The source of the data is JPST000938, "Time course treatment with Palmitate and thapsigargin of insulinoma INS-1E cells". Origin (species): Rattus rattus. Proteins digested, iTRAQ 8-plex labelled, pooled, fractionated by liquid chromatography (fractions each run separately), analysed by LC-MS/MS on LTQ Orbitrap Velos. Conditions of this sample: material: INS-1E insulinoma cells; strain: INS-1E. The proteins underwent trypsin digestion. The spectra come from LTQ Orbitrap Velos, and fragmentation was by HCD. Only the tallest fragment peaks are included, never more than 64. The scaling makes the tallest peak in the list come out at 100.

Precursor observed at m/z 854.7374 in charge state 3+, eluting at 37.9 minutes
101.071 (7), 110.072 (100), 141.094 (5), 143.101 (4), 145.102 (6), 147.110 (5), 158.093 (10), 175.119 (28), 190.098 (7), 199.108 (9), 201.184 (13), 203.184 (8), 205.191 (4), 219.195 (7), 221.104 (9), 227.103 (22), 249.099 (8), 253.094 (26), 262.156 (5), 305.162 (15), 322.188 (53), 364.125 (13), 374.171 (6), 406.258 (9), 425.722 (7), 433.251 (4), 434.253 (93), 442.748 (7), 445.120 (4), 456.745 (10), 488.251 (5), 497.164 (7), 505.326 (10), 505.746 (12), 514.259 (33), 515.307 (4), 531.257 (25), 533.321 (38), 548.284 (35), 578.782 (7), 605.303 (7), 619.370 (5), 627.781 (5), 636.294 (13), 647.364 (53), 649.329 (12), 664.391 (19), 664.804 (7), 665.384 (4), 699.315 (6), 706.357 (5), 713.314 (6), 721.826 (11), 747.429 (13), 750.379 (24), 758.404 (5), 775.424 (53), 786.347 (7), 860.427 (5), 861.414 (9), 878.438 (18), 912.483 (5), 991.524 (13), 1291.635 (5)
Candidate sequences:
1) [iTRAQ8plex]-EVNQHDEDGNELQTTPEFR, confident
Modified residues: an iTRAQ 8-plex tag on the N-terminus
Chemical formula: C100[13C]7H164N31[15N]O41
Theoretical neutral mass: 2561.1937 Da
Cleavages seen: 17 of 18
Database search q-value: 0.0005
Observed mass: 2561.190 Da
Peak identities: 175.119 y1 | 322.188 y2 | 548.284 y4 | 649.329 y5 | 750.379 y6 | 878.438 y7 | 991.524 y8 | 1291.635 y11 | 434.253 b1 | 533.321 b2 | 647.364 b3 | 775.424 b4 | 912.483 b5 | 456.745 b5^2 | 514.259 b6^2 | 578.782 b7^2 | 636.294 b8^2 | 664.804 b9^2 | 721.826 b10^2 | 786.347 b11^2 | 158.093 y1-NH3 | 305.162 y2-NH3 | 531.257 y4-NH3 | 860.427 y7-H2O | 861.414 y7-NH3 | 515.307 b2-H2O | 758.404 b4-NH3 | 505.746 b6-NH3^2 | 627.781 b8-NH3^2 | 713.314 b10-NH3^2 | 406.258 a1 | 505.326 a2 | 619.370 a3 | 747.429 a4 | 199.108 internal TP | 227.103 internal PE | 253.094 internal HD | 374.171 internal PEF | 497.164 internal HDED | 101.071 imm(Q) | 110.072 imm(H)